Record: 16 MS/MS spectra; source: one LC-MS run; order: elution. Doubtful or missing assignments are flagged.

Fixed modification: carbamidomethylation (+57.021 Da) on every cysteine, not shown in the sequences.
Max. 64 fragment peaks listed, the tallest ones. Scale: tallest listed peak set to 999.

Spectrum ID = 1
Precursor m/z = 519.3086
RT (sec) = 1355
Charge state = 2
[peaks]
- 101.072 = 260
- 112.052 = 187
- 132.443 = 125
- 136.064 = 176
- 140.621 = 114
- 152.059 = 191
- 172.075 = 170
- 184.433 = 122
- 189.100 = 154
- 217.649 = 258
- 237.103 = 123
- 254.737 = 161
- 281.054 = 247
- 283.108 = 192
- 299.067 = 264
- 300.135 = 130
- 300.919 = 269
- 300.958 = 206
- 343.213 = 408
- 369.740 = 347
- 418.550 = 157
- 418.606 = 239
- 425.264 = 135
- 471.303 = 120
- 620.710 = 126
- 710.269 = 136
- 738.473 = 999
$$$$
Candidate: GNQPAVKPAR
Confidence: likely
Alternatives: none
Annotation:
101.07: immonium Q
172.08: b2
283.11: b3-NH3
300.14: b3
343.21: y3
369.74: y7 2+
738.47: y7

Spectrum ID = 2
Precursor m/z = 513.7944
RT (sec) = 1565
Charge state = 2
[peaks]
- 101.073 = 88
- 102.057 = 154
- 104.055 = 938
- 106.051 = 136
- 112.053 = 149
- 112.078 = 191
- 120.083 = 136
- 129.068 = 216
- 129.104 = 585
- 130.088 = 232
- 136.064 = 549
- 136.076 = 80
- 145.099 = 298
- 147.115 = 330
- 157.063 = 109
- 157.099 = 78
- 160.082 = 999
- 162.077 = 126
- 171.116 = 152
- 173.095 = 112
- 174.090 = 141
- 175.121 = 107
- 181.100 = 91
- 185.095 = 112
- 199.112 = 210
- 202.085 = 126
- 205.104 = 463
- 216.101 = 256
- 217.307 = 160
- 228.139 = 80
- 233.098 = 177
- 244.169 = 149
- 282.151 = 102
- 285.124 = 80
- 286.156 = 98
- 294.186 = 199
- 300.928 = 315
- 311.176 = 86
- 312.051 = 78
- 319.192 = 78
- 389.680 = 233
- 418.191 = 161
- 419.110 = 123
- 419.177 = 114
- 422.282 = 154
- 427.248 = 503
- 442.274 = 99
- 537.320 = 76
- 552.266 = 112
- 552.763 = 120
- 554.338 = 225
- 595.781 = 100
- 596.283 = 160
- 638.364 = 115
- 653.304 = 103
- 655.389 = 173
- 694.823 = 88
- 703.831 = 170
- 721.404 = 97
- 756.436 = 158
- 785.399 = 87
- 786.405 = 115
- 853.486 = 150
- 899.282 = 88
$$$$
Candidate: TAPTTPAAAPK via the M+1 peak
Confidence: near certain
Alternatives: none
Annotation:
129.10: y1-H2O
130.09: y1-NH3
145.10: a2
147.12: y1
173.10: b2
244.17: y2
319.19: y7-H2O 2+
427.25: y9 2+
554.34: y6
638.36: y7-NH3
655.39: y7
756.44: y8
853.49: y9

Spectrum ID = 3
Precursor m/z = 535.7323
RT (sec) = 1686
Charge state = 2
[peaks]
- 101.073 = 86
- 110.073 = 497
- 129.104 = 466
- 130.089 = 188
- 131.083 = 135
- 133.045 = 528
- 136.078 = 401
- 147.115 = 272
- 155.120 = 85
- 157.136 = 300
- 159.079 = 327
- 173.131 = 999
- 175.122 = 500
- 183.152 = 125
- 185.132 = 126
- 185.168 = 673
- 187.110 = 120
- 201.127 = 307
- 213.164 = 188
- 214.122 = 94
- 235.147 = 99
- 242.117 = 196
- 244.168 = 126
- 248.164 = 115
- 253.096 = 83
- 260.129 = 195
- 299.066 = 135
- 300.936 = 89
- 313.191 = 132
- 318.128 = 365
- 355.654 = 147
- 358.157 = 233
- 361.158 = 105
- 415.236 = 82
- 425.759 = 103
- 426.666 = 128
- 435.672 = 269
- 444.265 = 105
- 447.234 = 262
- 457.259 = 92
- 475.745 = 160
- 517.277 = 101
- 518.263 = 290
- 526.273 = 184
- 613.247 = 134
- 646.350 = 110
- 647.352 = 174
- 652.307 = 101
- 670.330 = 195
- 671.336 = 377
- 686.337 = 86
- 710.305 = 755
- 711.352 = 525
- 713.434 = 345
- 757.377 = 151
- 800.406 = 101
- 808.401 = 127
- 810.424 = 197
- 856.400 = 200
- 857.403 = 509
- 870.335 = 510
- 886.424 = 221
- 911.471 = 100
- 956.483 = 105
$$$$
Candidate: TVCPYCDR
Confidence: very likely
Alternatives: none
Annotation:
133.05: immonium C(cam)
136.08: immonium Y
173.13: a2
175.12: y1
201.13: b2
355.65: y5 2+
361.16: b3
426.67: y6-H2O 2+
435.67: y6 2+
613.25: y4
710.31: y5
870.34: y6

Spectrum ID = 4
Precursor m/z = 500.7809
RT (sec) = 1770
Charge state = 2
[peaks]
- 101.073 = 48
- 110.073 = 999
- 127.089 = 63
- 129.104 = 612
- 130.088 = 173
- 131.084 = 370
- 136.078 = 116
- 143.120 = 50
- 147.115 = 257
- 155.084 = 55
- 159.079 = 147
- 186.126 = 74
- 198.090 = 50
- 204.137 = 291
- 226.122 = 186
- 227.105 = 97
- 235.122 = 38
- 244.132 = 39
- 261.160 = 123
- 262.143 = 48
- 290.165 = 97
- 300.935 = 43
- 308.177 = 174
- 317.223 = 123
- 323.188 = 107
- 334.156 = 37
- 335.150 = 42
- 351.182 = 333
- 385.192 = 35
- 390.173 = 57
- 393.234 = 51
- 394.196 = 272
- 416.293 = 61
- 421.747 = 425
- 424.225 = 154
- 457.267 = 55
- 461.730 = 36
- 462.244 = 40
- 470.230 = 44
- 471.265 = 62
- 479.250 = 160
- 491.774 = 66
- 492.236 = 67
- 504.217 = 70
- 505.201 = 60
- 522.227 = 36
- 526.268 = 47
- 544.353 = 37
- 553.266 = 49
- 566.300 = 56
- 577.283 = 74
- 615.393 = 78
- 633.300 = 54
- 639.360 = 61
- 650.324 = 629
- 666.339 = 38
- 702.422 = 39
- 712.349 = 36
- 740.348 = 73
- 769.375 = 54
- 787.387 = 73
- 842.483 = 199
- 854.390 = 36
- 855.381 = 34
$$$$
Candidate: SAGT[Dehydrated]SAQVLGK
Confidence: likely
Alternatives: SAGTS[Dehydrated]AQVLGK [long shot]
Positional isomers that this scan does not fully resolve.
Annotation, taking the likeliest candidate:
101.07: immonium Q
129.10: y1-H2O
130.09: y1-NH3
131.08: a2
147.12: y1
159.08: b2
186.13: y2-H2O
198.09: b3-H2O
204.14: y2
317.22: y3
393.23: y8 2+
416.29: y4
421.75: y9 2+
457.27: y10 2+
491.77: precursor-H2O 2+
544.35: y5
615.39: y6
702.42: y7
842.48: y9

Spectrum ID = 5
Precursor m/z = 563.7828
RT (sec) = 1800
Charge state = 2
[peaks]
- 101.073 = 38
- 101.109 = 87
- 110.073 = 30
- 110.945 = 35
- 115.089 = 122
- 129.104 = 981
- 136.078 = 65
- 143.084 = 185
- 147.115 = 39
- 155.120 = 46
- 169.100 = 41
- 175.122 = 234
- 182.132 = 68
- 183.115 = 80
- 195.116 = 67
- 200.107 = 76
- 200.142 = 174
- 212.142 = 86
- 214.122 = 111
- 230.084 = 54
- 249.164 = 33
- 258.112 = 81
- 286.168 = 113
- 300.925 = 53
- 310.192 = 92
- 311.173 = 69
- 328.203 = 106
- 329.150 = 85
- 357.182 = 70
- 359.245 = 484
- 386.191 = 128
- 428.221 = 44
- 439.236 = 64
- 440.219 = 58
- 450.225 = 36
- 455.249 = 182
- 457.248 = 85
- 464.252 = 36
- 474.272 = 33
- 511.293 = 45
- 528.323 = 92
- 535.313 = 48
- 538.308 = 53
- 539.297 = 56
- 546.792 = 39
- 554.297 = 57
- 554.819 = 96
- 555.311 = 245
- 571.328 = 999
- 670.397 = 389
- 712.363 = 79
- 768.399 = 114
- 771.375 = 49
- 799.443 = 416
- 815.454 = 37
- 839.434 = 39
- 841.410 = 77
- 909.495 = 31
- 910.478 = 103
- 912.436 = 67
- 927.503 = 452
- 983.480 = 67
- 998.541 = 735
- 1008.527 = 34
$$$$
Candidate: AAAAETTSEFK via the M+1 peak
Confidence: toss-up
Alternatives: none
Annotation:
101.11: immonium K
115.09: a2
129.10: y1-H2O
143.08: b2
147.12: y1
214.12: b3
712.36: y6
841.41: y7
912.44: y8
983.48: y9

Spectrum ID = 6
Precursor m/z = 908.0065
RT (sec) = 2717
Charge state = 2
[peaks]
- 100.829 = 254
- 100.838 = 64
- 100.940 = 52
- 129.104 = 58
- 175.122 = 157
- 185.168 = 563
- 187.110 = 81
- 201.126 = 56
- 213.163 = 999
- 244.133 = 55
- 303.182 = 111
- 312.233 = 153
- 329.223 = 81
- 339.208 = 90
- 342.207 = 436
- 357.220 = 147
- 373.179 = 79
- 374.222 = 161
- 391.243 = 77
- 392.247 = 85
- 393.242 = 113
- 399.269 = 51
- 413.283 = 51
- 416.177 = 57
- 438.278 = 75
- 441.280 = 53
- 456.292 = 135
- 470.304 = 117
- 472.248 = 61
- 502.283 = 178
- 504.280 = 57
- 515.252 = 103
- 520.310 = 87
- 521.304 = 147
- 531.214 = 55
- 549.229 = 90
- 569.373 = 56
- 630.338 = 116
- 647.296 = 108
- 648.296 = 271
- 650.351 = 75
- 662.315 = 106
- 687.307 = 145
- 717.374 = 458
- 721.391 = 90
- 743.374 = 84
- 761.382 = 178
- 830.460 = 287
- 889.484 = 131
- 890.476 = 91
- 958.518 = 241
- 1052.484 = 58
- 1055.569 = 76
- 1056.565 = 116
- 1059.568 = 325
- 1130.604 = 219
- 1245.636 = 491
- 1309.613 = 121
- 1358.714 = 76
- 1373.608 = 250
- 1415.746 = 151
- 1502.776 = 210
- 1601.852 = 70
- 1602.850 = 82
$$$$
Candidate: VIVSGIDATQLSQQAQR via the M+1 peak
Confidence: near certain
Alternatives: none
Annotation:
175.12: y1
185.17: a2
187.11: internal-VS
201.13: internal-LS
213.16: b2
244.13: internal-VSG
303.18: y2
312.23: b3
357.22: internal-IVSG
373.18: internal-SGID
374.22: y3
399.27: b4
438.28: b5-H2O
456.29: b5
502.28: y4
569.37: b6
630.34: y5
717.37: y6
743.37: y14-NH3 2+
830.46: y7
958.52: y8
1059.57: y9
1130.60: y10
1245.64: y11
1358.71: y12
1415.75: y13
1502.78: y14
1601.85: y15
1602.85: y15 isotope

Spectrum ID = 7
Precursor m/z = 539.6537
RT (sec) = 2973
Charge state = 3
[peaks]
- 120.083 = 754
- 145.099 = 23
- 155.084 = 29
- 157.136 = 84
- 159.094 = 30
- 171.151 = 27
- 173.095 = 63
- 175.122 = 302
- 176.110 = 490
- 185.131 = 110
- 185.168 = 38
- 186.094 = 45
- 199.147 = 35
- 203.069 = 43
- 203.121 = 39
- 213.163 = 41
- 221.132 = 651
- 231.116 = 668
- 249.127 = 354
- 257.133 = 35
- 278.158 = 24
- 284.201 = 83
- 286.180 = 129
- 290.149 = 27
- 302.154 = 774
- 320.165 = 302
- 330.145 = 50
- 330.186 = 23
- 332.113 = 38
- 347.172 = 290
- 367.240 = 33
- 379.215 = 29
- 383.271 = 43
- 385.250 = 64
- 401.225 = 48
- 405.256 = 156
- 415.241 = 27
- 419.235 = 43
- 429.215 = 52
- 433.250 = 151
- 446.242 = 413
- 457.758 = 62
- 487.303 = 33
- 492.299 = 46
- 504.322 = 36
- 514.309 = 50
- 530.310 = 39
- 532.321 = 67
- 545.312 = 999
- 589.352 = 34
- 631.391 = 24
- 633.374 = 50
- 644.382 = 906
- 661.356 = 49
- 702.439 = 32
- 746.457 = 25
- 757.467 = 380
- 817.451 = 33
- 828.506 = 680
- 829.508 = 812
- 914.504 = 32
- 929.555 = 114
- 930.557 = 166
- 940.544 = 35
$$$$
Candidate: IGAHIPIPGVDASQLK via the M+1 peak
Confidence: toss-up
Alternatives: none
Annotation:
379.22: b4
457.76: y9 2+
492.30: b5
589.35: b6
661.36: y6
702.44: b7
817.45: y8
914.50: y9

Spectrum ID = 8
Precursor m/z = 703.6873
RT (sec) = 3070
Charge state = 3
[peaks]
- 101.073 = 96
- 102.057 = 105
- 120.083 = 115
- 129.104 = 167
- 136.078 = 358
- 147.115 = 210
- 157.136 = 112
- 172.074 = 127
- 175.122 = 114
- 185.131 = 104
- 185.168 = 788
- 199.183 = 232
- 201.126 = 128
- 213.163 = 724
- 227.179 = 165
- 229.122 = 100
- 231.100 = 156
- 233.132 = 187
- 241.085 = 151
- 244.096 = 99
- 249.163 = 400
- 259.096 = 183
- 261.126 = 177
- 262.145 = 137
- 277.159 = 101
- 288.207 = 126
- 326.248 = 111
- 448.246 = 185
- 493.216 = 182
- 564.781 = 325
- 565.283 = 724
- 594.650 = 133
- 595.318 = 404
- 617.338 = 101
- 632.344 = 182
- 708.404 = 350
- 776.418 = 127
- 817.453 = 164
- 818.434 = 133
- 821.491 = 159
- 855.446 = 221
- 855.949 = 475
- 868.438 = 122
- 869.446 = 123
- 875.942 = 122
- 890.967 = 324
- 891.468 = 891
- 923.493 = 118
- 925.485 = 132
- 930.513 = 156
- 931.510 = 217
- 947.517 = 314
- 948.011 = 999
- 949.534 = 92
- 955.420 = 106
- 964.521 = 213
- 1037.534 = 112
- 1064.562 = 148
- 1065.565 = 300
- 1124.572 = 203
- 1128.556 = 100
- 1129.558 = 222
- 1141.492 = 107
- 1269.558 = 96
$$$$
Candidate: EEVDTRNEADQLIFSVDK via the M+1 peak
Confidence: near certain
Alternatives: none
Annotation:
101.07: immonium Q
102.06: a1
120.08: immonium F
129.10: y1-H2O
147.12: y1
231.10: a2
241.09: b2-H2O
259.10: b2
262.15: y2
448.25: y4
595.32: y5
708.40: y6
818.43: y14 2+
821.49: y7
875.94: y15 2+
925.49: y16 2+
955.42: b8-H2O
1141.49: b10-H2O
1269.56: b11-H2O

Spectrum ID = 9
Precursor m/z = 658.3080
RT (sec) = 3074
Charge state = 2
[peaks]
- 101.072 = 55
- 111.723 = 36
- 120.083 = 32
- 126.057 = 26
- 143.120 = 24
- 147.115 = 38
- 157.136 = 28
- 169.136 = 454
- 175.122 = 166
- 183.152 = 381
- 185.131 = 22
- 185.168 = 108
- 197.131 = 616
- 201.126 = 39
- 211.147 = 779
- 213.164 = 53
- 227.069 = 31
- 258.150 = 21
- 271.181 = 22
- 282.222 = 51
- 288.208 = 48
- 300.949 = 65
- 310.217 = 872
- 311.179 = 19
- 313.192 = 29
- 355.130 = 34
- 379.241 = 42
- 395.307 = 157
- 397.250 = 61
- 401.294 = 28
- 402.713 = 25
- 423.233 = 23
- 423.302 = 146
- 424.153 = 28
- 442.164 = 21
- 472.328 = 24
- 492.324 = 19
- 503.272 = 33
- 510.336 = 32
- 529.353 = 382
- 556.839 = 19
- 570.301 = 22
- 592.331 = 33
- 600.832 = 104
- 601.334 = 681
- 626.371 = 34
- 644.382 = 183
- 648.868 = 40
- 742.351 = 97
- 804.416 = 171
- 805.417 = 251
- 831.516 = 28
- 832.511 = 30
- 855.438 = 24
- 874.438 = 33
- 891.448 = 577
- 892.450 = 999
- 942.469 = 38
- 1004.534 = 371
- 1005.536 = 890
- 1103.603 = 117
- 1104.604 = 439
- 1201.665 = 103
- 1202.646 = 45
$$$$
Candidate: EDQSLGDFFEK via the M+1 peak
Confidence: likely
Alternatives: none
Annotation:
101.07: immonium Q
120.08: immonium F
147.12: y1
227.07: b2-H2O
258.15: y2-H2O
355.13: b3-H2O
423.23: y3
442.16: b4-H2O
570.30: y4
742.35: y6
855.44: y7
942.47: y8

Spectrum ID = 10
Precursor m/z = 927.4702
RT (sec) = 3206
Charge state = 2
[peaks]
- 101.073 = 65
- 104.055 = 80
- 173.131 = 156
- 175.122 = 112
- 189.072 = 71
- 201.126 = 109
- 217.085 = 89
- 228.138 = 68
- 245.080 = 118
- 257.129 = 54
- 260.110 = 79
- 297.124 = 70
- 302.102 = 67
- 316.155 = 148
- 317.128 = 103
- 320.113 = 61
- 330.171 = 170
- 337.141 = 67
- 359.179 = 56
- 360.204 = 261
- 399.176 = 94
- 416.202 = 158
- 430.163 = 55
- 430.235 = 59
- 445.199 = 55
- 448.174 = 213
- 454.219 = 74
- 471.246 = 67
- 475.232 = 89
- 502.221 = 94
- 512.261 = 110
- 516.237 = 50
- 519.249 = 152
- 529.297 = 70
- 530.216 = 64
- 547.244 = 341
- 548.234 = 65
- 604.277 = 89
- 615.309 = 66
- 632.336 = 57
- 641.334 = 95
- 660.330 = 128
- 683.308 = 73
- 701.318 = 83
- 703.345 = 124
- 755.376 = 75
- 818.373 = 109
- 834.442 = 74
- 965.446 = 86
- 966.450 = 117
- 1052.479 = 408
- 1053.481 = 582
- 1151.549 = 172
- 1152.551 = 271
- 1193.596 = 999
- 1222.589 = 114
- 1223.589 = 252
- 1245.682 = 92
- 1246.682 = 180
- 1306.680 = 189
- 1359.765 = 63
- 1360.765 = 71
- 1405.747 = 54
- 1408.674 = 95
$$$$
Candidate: MGMQVIPFDASQSSINK via the M+1 peak
Confidence: very likely
Alternatives: none
Annotation:
101.07: immonium Q
104.06: immonium M
189.07: b2
302.10: b3-H2O
320.11: b3
359.18: internal-MQV
416.20: internal-GMQV
430.16: b4-H2O
448.17: b4
519.25: a5
530.22: b5-NH3
547.24: b5
632.34: a6
660.33: b6
834.44: y8
1193.60: y11
1306.68: y12
1405.75: y13

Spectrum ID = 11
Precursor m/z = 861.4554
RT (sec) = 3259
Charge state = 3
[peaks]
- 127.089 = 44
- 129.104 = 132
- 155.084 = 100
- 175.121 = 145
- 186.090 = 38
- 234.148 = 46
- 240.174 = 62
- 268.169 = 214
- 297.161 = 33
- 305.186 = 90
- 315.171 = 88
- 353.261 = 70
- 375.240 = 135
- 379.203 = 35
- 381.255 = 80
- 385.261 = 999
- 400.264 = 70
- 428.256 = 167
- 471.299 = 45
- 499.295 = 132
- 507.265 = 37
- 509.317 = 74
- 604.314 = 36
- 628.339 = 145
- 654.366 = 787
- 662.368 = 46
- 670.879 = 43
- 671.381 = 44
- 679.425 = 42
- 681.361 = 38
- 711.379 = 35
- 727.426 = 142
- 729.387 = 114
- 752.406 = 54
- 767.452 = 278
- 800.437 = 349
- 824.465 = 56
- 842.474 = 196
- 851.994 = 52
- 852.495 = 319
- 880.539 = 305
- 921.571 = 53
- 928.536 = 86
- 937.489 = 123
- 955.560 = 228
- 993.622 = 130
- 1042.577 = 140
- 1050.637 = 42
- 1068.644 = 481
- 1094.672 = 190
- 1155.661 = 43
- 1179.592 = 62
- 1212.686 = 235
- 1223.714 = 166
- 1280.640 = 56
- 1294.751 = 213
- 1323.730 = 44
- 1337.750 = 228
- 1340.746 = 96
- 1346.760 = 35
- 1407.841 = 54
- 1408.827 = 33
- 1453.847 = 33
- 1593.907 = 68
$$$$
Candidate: QGTIVNMTSVVGITGNAGQANYVASK via the M+2 peak
Confidence: very likely
Alternatives: none
Annotation:
129.10: y1-H2O
186.09: b2
234.15: y2
305.19: y3
471.30: a5
499.30: b5
681.36: y6
752.41: y7
937.49: y9
1179.59: y12
1280.64: y13

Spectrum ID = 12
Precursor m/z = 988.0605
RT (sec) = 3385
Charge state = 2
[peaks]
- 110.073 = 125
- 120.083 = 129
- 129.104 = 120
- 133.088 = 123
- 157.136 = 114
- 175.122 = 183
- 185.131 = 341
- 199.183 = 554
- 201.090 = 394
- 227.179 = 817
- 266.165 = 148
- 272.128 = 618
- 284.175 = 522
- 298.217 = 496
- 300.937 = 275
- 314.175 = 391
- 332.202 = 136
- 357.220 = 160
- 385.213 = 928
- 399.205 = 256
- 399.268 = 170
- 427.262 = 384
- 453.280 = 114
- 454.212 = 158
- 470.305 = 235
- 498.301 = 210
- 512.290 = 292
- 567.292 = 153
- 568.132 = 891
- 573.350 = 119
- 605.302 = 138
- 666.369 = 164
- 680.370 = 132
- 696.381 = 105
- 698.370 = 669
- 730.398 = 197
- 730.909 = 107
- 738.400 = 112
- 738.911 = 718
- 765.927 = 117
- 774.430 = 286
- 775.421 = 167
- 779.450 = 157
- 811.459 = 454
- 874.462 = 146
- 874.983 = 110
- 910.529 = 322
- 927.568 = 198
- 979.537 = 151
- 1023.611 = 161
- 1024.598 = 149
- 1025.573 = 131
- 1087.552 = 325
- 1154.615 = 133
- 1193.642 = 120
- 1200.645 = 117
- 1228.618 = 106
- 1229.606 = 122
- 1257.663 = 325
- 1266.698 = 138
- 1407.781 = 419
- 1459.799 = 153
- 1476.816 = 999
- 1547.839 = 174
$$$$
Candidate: ILAEAPNNQLVIWLDHK via the M+1 peak
Confidence: near certain
Alternatives: none
Annotation:
110.07: immonium H
129.10: y1-H2O
157.14: internal-LA-CO
185.13: internal-LA
199.18: a2
201.09: internal-AE
227.18: b2
266.17: y2-H2O
272.13: internal-AEA
284.18: y2
298.22: b3
314.18: internal-LAE
385.21: internal-LAEA
399.21: y3
399.27: a4
427.26: b4
454.21: internal-PNNQ
470.31: a5
498.30: b5
512.29: y4
567.29: internal-PNNQL
666.37: internal-PNNQLV
698.37: y5
730.40: y12-NH3 2+
738.91: y12 2+
774.43: y13 2+
811.46: y6
910.53: y7
1023.61: y8
1459.80: y12-NH3
1476.82: y12

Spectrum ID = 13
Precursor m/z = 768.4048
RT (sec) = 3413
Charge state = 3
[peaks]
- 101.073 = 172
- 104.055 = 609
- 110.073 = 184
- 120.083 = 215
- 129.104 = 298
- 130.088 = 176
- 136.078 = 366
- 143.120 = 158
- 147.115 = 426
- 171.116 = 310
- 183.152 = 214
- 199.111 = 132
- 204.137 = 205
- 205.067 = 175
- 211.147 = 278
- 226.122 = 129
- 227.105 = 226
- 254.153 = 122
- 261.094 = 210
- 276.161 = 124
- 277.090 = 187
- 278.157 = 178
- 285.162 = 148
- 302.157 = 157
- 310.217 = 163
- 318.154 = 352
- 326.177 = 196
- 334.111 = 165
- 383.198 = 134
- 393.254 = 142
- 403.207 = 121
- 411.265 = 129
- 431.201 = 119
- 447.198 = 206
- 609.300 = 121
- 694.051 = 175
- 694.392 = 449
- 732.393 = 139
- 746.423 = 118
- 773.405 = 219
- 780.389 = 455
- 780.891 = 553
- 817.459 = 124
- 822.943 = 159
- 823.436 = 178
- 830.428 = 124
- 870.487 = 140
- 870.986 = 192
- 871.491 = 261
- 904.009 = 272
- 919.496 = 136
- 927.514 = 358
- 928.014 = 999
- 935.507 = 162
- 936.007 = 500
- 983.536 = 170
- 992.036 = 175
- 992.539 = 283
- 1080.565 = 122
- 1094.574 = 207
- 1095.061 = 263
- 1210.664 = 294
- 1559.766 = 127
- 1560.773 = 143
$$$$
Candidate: LGM[Oxidation]EPLVTIN[Deamidated]HFDTPVELMK via the M+2 peak
Confidence: toss-up
Alternatives: LGM[Oxidation]EPLVTINHFDTPVELMK via the M+3 peak [long shot]; LGMEPLVTINH[Oxidation]FDTPVELMK via the M+3 peak [long shot]
Annotation, taking the likeliest candidate:
104.06: immonium M
110.07: immonium H
120.08: immonium F
129.10: y1-H2O
130.09: y1-NH3
143.12: a2
147.12: y1
171.12: b2
254.15: b3-CH4SO
278.16: y2
318.15: b3
383.20: b4-CH4SO
447.20: b4
773.41: y13 2+
817.46: y7
919.50: y16-NH3 2+

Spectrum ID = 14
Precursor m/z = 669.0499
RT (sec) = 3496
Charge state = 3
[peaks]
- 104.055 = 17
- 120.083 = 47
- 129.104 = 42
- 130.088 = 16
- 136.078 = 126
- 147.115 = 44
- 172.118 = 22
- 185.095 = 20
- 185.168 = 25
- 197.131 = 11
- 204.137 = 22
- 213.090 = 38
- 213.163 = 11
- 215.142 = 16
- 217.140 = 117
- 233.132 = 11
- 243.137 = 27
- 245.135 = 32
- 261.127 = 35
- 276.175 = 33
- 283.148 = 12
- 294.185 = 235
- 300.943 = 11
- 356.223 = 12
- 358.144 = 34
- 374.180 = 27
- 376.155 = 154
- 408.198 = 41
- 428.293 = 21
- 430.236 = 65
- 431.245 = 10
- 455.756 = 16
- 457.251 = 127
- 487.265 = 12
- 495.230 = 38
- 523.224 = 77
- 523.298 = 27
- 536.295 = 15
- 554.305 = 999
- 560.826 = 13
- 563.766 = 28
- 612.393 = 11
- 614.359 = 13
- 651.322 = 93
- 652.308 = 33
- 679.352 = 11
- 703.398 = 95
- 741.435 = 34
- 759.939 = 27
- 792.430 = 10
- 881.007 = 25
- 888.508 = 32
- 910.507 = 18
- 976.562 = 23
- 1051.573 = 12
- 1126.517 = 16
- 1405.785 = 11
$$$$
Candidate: MIELLPGKD[Dehydrated]GLEIALPEGK
Confidence: long shot
Alternatives: MIELLPGKDGLE[Dehydrated]IALPEGK [long shot]
Positional isomers that this scan does not fully resolve.
Annotation, taking the likeliest candidate:
104.06: immonium M
129.10: y1-H2O
130.09: y1-NH3
147.12: y1
204.14: y2
217.14: a2
245.14: b2
374.18: b3
430.24: y4
487.27: b4
614.36: y6
703.40: y14 2+
759.94: y15 2+
881.01: y17 2+
1405.79: y14

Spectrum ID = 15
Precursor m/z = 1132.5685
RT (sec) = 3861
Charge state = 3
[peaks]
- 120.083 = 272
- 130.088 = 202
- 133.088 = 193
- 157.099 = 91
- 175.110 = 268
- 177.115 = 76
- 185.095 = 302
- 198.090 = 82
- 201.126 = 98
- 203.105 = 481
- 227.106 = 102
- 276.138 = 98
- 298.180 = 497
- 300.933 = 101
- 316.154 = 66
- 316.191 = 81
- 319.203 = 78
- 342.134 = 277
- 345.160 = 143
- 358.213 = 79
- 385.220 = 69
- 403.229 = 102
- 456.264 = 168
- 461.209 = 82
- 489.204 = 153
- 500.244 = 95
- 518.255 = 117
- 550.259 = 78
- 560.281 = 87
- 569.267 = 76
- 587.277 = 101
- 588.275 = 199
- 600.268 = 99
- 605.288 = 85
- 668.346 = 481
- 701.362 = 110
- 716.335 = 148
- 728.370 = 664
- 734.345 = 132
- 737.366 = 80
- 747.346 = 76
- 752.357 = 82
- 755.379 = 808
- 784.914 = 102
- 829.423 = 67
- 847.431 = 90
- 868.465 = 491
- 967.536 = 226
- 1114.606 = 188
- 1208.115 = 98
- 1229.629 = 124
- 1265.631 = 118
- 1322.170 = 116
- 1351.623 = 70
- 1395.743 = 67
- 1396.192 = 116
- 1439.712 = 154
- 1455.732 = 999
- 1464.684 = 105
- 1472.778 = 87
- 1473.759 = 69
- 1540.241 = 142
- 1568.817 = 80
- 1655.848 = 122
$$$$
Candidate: TTISDSFLDNQELFQSLPEDFVISPDHTAK via the M+1 peak
Confidence: near certain
Alternatives: none
Annotation:
120.08: immonium F
130.09: y1-NH3
175.11: a2
185.10: b2-H2O
201.13: y2-NH3
203.11: b2
227.11: internal-PE
276.14: internal-FQ
298.18: b3-H2O
316.15: internal-ISD
316.19: b3
319.20: y3
342.13: internal-PED
403.23: b4
456.26: y4
489.20: internal-PEDF
500.24: b5-H2O
518.26: b5
587.28: b6-H2O
588.28: internal-PEDFV
605.29: b6
668.35: y6
701.36: internal-PEDFVI
728.37: y13 2+
734.35: b7-H2O
737.37: y7-H2O
752.36: b7
755.38: y7
784.91: y14 2+
847.43: b8-H2O
868.47: y8
967.54: y9
1114.61: y10
1208.12: y21 2+
1229.63: y11
1265.63: y22 2+
1322.17: y23 2+
1351.62: b12
1455.73: y13
1540.24: y27 2+
1568.82: y14
1655.85: y15

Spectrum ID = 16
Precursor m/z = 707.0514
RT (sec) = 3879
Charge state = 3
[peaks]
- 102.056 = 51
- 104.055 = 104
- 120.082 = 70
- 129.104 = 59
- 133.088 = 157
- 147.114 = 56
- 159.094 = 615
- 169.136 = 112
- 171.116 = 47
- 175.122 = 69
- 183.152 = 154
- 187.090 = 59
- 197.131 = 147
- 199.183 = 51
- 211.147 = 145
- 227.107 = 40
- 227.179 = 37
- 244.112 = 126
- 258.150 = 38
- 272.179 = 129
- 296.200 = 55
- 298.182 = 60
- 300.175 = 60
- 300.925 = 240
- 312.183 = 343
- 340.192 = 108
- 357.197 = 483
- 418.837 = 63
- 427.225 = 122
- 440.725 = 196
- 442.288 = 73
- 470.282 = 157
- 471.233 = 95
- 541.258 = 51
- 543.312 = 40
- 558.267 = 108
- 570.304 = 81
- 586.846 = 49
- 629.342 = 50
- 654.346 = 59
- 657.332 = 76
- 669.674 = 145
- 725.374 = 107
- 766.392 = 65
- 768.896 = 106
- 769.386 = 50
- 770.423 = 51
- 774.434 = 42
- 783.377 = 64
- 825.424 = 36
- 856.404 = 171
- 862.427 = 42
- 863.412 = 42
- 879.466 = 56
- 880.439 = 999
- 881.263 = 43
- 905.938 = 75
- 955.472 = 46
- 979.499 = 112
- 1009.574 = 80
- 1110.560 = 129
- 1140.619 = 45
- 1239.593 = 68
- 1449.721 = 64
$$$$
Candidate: IGWIISPIEMVPELNN[Deamidated]HR
Confidence: likely
Alternatives: IGWIISPIEMVPELN[Deamidated]NHR [long shot]
Positional isomers that this scan does not fully resolve.
Annotation, taking the likeliest candidate:
102.06: immonium E
104.06: immonium M
159.09: immonium W
169.14: internal-VP-CO
171.12: b2
175.12: y1
183.15: internal-PI-CO
197.13: internal-VP
199.18: internal-II-CO
211.15: internal-PI
227.11: internal-PE
227.18: internal-II
244.11: internal-GW
272.18: internal-WI-CO
298.18: internal-ISP
300.18: internal-WI
312.18: y2
340.19: internal-PIE
357.20: b3
427.23: internal-SPIE
440.73: y7 2+
442.29: a4
470.28: b4
471.23: internal-PIEM
541.26: y4
570.30: internal-PIEMV
654.35: y5
725.37: y12 2+
768.90: y13 2+
783.38: y6
825.42: y14 2+
862.43: y7-H2O
863.41: y7-NH3
880.44: y7
979.50: y8
1009.57: b9
1110.56: y9
1140.62: b10
1239.59: y10
1449.72: y12

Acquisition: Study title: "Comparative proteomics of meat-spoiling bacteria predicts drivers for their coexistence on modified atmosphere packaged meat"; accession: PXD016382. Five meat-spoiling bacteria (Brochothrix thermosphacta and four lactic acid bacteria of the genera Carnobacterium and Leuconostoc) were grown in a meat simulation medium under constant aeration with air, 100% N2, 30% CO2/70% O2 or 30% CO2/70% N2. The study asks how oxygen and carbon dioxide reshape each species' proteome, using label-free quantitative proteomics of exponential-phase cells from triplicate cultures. The sample: material: bacterial cells; medium: meat simulation medium; time: exponential growth phase. Cleavage enzyme: trypsin. Acquisition: HCD on Q Exactive HF-X.